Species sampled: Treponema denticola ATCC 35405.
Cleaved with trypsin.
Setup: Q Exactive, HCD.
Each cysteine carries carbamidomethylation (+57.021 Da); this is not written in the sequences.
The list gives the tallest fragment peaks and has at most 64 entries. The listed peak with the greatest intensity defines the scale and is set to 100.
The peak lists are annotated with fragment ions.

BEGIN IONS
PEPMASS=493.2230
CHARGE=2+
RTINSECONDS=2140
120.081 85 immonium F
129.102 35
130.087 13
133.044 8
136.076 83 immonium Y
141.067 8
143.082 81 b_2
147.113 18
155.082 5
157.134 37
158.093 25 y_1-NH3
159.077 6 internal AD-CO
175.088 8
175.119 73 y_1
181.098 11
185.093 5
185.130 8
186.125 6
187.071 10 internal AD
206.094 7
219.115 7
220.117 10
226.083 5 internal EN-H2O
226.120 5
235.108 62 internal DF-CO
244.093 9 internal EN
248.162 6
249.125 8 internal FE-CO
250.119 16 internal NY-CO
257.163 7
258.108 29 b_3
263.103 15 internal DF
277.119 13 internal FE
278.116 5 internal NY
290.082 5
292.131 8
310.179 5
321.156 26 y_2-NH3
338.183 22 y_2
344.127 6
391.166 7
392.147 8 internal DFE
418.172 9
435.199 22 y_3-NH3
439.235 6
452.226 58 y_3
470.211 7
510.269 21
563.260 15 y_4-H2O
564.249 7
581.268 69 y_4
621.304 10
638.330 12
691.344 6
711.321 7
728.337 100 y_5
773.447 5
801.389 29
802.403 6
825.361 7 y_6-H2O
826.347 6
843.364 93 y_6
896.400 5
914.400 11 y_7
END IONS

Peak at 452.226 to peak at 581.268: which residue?
Observed 129.042, residue mass 129.043, matched to glutamate (E).

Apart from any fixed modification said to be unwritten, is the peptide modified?
None.

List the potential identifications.
AADFENYR (99%)

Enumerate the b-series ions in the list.
b2 and b3.

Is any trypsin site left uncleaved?
Zero.